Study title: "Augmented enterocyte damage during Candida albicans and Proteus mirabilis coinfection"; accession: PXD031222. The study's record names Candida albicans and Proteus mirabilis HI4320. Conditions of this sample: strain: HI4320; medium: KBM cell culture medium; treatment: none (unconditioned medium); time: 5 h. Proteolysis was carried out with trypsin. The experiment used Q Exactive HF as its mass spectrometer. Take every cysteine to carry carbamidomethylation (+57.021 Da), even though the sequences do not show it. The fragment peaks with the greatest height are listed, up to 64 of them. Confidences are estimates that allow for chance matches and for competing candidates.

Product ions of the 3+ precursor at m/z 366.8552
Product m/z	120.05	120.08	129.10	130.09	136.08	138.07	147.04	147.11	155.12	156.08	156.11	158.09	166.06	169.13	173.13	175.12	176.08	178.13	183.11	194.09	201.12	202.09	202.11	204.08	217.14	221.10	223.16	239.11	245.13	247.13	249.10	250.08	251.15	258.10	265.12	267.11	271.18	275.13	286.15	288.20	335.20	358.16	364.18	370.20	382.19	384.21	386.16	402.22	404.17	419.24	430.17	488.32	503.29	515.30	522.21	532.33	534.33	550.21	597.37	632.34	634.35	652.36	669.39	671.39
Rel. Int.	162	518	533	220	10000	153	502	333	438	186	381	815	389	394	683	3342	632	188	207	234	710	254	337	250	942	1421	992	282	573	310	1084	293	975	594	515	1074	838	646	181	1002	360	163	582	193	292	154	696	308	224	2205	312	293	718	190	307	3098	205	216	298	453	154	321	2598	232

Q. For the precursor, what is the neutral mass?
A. That works out to 1097.544 Da: (m/z − 1.00728) × 3.

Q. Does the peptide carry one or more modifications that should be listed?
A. No, none to report.

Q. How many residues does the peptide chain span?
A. Residue count: 8.

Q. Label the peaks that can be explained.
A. Imm-Y = 136.08; y1 = 175.12; y4 = 532.33; y5 = 669.39; y3 = 419.24; int(EH-H2O) = 249.10; int(EH) = 267.11; y2 = 288.20; int(HL-CO) = 223.16; int(HL) = 251.15; int(LM-CO) = 217.14; y2-NH3 = 271.18; y1-NH3 = 158.09; int(HH) = 275.13; int(LM) = 245.13; a2 = 265.12; y5^2+ = 335.20; y5-NH3 = 652.36; b3 = 430.17; int(HH-CO) = 247.13; y3-NH3 = 402.22; int(HLM) = 382.19; int(EH-CO) = 239.11; y4-NH3 = 515.30

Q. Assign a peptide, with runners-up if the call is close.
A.
#1 YEHHLMLR: 0.99

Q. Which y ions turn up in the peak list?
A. y1, y2, y3, y4 and y5.

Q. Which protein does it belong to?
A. Quinone-dependent D-lactate dehydrogenase (dld, B4ETB6, Proteus mirabilis), residues 388 to 395.

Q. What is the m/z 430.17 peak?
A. The ion at m/z 430.17 is b3, corresponding to the first 3 residues (YEH), charge 1+.